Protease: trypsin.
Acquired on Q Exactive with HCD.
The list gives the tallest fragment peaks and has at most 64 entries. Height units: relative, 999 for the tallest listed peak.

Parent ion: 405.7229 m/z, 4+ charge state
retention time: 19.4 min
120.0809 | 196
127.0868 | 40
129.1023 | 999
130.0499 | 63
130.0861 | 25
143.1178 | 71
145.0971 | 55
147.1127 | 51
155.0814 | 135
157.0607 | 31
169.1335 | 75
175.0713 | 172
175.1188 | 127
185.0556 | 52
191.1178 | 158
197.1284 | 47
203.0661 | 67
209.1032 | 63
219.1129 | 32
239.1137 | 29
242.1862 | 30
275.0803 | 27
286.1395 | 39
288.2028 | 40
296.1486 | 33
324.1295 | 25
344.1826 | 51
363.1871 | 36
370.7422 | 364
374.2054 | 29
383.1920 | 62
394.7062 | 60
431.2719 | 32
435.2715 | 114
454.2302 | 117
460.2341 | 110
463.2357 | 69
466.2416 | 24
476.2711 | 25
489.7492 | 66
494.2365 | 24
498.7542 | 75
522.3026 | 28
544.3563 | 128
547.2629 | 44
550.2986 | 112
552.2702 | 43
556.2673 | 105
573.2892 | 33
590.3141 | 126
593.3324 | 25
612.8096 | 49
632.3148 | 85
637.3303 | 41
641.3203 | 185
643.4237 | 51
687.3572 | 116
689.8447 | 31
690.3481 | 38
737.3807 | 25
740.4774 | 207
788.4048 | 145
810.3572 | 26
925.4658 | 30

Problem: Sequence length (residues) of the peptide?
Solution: It has 14 residues.

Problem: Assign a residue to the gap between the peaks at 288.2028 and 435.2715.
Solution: Difference 147.0687, in line with phenylalanine (F) (residue mass 147.0684).

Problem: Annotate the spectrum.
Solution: y(1)+ = 175.1188; y(2)+ = 288.2028; y(3)+ = 435.2715; y(4)+ = 550.2986; y(5)+ = 687.3572; y(5)++ = 344.1826; y(6)+ = 788.4048; y(6)++ = 394.7062; y(7)+ = 925.4658; y(7)++ = 463.2357; y(8)++ = 498.7542; y(9)++ = 556.2673; y(10)++ = 612.8096; y(11)++ = 641.3203; y(12)++ = 689.8447; y(12)+++ = 460.2341; b(2)+ = 242.1862; y(7)-H2O++ = 454.2302; y(8)-H2O++ = 489.7492; y(9)-H2O++ = 547.2629; y(11)-H2O++ = 632.3148; int. GID = 286.1395; int. DAH = 324.1295; int. PGID = 383.1920; immonium F = 120.0809; y(12)++ 13C = 690.3481

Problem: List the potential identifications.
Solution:
1. IKPGIDAHTHDFIR | 99%
Likely also present: DSDGVPVLQKR/3 at m/z 405.23, with b(2)+ = 203.0661; y(3)+ = 431.2719; y(4)+ = 544.3563; y(5)+ = 643.4237; y(6)+ = 740.4774